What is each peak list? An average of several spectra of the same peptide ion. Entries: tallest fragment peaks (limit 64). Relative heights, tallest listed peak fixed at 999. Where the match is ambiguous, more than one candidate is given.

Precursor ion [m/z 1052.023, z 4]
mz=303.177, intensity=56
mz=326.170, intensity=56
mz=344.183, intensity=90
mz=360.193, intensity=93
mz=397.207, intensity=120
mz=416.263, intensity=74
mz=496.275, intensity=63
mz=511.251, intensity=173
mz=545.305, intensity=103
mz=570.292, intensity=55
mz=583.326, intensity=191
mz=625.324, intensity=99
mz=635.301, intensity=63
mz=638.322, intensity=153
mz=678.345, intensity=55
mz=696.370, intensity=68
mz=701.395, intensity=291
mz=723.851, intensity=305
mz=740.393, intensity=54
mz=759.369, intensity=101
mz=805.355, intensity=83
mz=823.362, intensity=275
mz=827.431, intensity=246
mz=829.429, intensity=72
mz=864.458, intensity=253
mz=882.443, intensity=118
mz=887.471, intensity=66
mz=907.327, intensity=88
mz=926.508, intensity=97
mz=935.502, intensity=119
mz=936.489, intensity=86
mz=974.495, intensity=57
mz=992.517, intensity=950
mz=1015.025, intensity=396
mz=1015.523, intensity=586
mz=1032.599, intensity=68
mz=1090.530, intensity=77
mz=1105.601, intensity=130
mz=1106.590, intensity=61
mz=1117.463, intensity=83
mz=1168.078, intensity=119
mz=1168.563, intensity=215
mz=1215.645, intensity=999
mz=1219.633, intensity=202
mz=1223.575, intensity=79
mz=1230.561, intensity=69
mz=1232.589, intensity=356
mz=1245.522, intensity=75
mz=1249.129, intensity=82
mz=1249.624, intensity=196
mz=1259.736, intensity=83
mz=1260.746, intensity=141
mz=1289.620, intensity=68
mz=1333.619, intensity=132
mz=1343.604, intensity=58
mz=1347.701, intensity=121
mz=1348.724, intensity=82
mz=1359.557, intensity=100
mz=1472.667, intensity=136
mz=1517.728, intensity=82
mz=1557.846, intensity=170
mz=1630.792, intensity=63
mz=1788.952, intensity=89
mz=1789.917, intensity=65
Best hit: YTLQEGMPGLENLALIPGC[Carbamidomethyl]VGSSPIQNIGAYGVELQR[Deamidated]VC[Carbamidomethyl] (0.60); or another sequence or form (0.40)
Fragment ions:
360.193 → b3-H2O+
635.301 → b5+
740.393 → y13++
805.355 → b7-H2O+
823.362 → b7+
1090.530 → b10+
1333.619 → b12+
1347.701 → y12-H2O+
1348.724 → y12-H2O+ isotope
1517.728 → b14+
1630.792 → b15+

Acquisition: The sample derives from Escherichia coli. The fragmentation method was HCD.